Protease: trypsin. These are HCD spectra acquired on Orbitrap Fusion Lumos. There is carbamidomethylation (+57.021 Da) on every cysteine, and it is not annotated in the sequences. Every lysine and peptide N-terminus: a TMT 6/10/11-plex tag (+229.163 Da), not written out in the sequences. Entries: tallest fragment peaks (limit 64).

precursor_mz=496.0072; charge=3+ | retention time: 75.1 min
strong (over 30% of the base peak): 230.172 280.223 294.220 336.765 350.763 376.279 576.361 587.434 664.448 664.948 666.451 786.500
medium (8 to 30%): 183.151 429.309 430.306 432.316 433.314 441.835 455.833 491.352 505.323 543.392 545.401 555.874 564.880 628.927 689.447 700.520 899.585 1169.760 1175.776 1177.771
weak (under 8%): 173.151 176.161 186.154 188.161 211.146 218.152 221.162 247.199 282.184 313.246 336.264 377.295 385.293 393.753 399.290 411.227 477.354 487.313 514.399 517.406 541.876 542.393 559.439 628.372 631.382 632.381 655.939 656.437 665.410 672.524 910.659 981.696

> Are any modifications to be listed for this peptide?
No modifications to list.

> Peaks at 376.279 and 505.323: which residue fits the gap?
Gap 129.044: glutamate (E), residue mass 129.043.

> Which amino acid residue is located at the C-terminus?
It is lysine (K).

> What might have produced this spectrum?
KIPLAEK
Confidence in the match: 99%

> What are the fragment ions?
786.500	y5
230.172	whole tag
294.220	b1(2+)
576.361	y3
350.763	b2(2+)
587.434	b1
376.279	y1
505.323	y2
455.833	b4(2+)
689.447	y4
700.520	b2
899.585	y6
183.151	IP-CO internal
491.352	b5(2+)
555.874	b6(2+)
559.439	a1
399.290	b3(2+)
672.524	a2
211.146	IP internal
393.753	y5(2+)
910.659	b4
282.184	PLA internal
981.696	b5
411.227	PLAE internal
487.313	y2-H2O

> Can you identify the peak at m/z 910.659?
The m/z 910.659 peak is b4, meaning the first 4 residues (KIPL), charge 1+.

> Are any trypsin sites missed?
It contains 1, located after K1.